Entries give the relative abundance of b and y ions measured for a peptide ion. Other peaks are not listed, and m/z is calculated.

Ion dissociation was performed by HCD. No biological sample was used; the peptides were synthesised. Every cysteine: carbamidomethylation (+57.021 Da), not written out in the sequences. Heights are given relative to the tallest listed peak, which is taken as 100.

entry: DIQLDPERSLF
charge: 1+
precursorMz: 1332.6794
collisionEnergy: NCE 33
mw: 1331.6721
Product m/z	height %	label
357.177	4.0	b_3
522.303	7.0	y_4
748.399	100.0	y_6
863.426	1.0	y_7
967.484	2.0	b_8
1167.600	1.0	b_10
1217.652	8.0	y_10

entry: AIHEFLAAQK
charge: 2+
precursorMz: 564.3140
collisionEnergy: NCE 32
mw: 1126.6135
Product m/z	height %	label
147.113	16.0	y_1
185.128	3.0	b_2
275.171	7.0	y_2
322.187	22.0	b_3
346.208	8.0	y_3
391.713	2.0	b_7 2+
417.246	9.0	y_4
451.230	11.0	b_4
472.253	100.0	y_8 2+
528.795	6.0	y_9 2+
530.330	6.0	y_5
598.298	14.0	b_5
677.398	19.0	y_6
711.382	7.0	b_6
782.420	11.0	b_7
806.441	25.0	y_7
853.457	7.0	b_8
943.500	14.0	y_8
981.515	1.0	b_9

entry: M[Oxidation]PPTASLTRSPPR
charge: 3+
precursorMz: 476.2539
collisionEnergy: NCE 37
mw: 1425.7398
Product m/z	height %	label
175.119	8.0	y_1
245.095	1.0	b_2
272.172	2.0	y_2
369.224	8.0	y_3
456.257	10.0	y_4
457.264	7.0	y_8 2+
492.783	15.0	y_9 2+
543.307	34.0	y_10 2+
591.833	100.0	y_11 2+
640.359	17.0	y_12 2+

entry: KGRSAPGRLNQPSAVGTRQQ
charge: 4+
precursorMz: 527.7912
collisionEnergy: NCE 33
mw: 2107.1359
Product m/z	height %	label
147.076	10.0	y_1
250.651	1.0	b_5 2+
275.135	1.0	y_2
295.156	1.0	y_5 2+
342.225	2.0	b_3
344.690	3.0	y_6 2+
346.537	2.0	b_10 3+
389.223	27.0	b_11 3+
405.738	2.0	b_8 2+
421.574	2.0	b_12 3+
431.236	4.0	y_3
450.585	5.0	b_13 3+
472.251	2.0	y_9 2+
474.264	1.0	b_14 3+
500.294	2.0	b_5
519.302	20.0	b_10 2+
532.284	11.0	y_4
583.331	79.0	b_11 2+
589.305	100.0	y_5
612.010	2.0	b_18 3+
654.696	2.0	b_19 3+
660.688	2.0	y_19 3+
675.373	16.0	b_13 2+
688.374	42.0	y_6
710.892	48.0	b_14 2+
759.411	24.0	y_7
760.426	11.0	b_15 2+
788.937	1.0	b_16 2+
846.443	6.0	y_8
943.496	1.0	y_9

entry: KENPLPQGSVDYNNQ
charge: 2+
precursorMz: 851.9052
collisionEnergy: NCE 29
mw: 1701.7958
Product m/z	height %	label
147.076	16.0	y_1
258.145	3.0	b_2
261.119	23.0	y_2
372.188	26.0	b_3
375.162	9.0	y_3
469.241	9.0	b_4
476.248	1.0	b_9 2+
538.226	3.0	y_4
582.325	100.0	b_5
653.253	2.0	y_5
664.828	3.0	b_12 2+
679.377	5.0	b_6
721.849	4.0	b_13 2+
752.321	2.0	y_6
778.871	7.0	b_14 2+
807.436	15.0	b_7
864.457	5.0	b_8
896.374	3.0	y_8
951.489	7.0	b_9
1024.433	1.0	y_9
1050.558	14.0	b_10
1121.486	33.0	y_10
1165.585	18.0	b_11
1328.648	9.0	b_12
1331.623	2.0	y_12
1442.691	5.0	b_13

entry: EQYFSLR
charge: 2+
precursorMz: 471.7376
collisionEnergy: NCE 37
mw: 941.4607
Product m/z	height %	label
175.119	52.0	y_1
258.108	12.0	b_2
288.203	18.0	y_2
375.235	88.0	y_3
522.303	97.0	y_4
685.367	100.0	y_5
813.425	3.0	y_6

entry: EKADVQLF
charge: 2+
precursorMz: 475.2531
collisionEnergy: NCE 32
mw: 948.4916
Product m/z	height %	label
166.086	100.0	y_1
258.145	7.0	b_2
279.170	19.0	y_2
444.209	10.0	b_4
543.277	13.0	b_5
671.336	21.0	b_6
784.420	5.0	b_7